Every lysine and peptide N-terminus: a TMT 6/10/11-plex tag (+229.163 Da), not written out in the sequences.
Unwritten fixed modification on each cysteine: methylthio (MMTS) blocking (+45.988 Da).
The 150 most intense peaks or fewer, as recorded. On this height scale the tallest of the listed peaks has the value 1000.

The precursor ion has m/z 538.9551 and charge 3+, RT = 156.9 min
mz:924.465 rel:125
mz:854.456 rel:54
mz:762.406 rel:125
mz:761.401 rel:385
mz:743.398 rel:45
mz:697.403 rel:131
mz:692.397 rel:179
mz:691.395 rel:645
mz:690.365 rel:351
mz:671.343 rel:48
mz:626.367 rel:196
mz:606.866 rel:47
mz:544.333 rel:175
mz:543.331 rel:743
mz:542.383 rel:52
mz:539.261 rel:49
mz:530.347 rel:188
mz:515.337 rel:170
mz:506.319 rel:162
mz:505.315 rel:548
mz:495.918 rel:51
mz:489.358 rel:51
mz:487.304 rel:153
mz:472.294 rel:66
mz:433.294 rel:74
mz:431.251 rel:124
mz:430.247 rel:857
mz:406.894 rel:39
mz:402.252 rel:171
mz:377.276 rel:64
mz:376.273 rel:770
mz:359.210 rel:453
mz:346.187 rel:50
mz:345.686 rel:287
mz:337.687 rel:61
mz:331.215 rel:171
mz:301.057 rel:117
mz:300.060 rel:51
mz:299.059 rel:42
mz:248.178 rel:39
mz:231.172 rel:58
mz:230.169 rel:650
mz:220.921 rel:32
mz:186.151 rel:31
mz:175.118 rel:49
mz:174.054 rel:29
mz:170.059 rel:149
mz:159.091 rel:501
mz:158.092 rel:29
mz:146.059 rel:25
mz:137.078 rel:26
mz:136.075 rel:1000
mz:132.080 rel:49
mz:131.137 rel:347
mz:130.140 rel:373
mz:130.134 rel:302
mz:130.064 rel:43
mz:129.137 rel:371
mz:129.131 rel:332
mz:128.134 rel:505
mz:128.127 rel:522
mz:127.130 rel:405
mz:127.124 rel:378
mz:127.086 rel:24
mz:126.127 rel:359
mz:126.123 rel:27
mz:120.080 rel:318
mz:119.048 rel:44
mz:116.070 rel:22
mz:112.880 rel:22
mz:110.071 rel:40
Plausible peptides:
  EALM[Oxidation]AYWEK (near certain, 99%)
Modified residues: oxidation on M4 | Elemental formula: C69[13C]8H117N13[15N]2O20S | Calculated monoisotopic mass: 1613.8529 Da | Mass error: -5.8 ppm | Intensity explained: 86% | Cleavages seen: 8 of 8 | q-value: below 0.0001 | Observed mass: 1613.843 Da | Order not fixed by the main ion series: none
Assignments: 136.08 Imm-Y, 430.25 b2, 376.27 y1, 543.33 b3, 230.17 whole tag, 691.40 y3, 505.32 y2, 128.13 reporter ion, 128.13 reporter ion, 159.09 Imm-W, 359.21 b1, 127.13 reporter ion, 761.40 b5, 127.12 reporter ion, 130.14 reporter ion, 129.14 reporter ion, 126.13 reporter ion, 690.37 b4, 131.14 reporter ion, 129.13 reporter ion, 130.13 reporter ion, 626.37 b4-CH4SO, 692.40 y3 13C, 544.33 b3 13C, 402.25 a2, 331.22 a1, 515.34 a3, 506.32 y2 13C, 487.30 y2-H2O, 697.40 b5-CH4SO, 762.41 b5 13C, 924.47 b6, 431.25 b2 13C, 377.28 y1 13C, 337.69 y3-NH3 2+, 231.17 whole tag 13C, 854.46 y4, 743.40 b5-H2O, 126.12 reporter ion, 137.08 Imm-Y 13C

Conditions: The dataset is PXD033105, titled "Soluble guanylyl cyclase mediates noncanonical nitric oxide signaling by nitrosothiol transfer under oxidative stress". Species in the dataset: Mus musculus and Rattus norvegicus. Protease used: trypsin. These spectra were measured on Q Exactive HF.